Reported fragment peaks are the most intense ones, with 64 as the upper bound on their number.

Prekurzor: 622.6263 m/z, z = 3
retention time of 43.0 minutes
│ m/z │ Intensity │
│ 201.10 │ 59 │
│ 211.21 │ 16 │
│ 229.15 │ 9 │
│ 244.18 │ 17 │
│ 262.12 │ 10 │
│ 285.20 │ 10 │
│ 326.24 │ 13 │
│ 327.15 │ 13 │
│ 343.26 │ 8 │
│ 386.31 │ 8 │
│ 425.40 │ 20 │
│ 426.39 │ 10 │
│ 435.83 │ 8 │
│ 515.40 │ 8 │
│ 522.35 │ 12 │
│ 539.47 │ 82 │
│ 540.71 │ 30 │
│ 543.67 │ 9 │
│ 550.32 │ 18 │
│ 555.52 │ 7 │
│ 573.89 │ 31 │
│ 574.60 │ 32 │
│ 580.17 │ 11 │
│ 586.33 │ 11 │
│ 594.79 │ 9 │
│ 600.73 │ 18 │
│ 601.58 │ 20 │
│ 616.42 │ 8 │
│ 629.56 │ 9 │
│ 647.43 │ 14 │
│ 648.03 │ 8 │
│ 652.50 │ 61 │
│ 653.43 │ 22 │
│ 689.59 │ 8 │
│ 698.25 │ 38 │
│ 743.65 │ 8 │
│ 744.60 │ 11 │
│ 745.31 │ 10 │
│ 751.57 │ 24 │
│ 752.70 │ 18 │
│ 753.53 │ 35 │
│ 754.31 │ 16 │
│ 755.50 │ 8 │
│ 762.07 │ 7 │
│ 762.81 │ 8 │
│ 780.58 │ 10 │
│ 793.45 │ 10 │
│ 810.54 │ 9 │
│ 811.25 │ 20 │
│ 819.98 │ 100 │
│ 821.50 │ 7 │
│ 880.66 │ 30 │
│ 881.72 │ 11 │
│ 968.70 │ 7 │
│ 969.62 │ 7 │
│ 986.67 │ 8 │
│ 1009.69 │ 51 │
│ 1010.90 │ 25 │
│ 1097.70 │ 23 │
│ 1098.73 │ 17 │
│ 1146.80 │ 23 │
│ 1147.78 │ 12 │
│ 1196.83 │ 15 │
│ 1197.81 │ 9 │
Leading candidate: EVDQTFHEEVINYSR
Confidence: very high
Lower-ranked matches: none found
Error: -1.1 ppm | Explained intensity: 41% | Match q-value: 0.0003 | Order not fixed by the main ion series: E1-V2, Y13-R15
Interpreted peaks: [(425.40, "y3"), (539.47, "y4"), (652.50, "y5"), (751.57, "y6"), (880.66, "y7"), (1009.69, "y8"), (1146.80, "y9"), (573.89, "y9²⁺"), (647.43, "y10²⁺"), (698.25, "y11²⁺"), (762.07, "y12²⁺"), (229.15, "b2"), (986.67, "b8"), (810.54, "y13-H2O²⁺"), (211.21, "b2-H2O"), (326.24, "b3-H2O"), (555.52, "b5-H2O"), (968.70, "b8-H2O"), (653.43, "y5 isotope"), (881.72, "y7 isotope"), (1147.78, "y9 isotope")]

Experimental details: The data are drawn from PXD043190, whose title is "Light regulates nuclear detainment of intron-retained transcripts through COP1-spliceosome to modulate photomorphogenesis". The sample is from Arabidopsis thaliana. The sample: genotype: DCS4 overexpression (Flag tag); treatment: immunoprecipitation bait DCS4 (Flag tag). Protease: trypsin. Fragment spectra were generated by HCD and measured on Orbitrap Fusion. Fragment masses are of low resolution, good to about 0.5 m/z.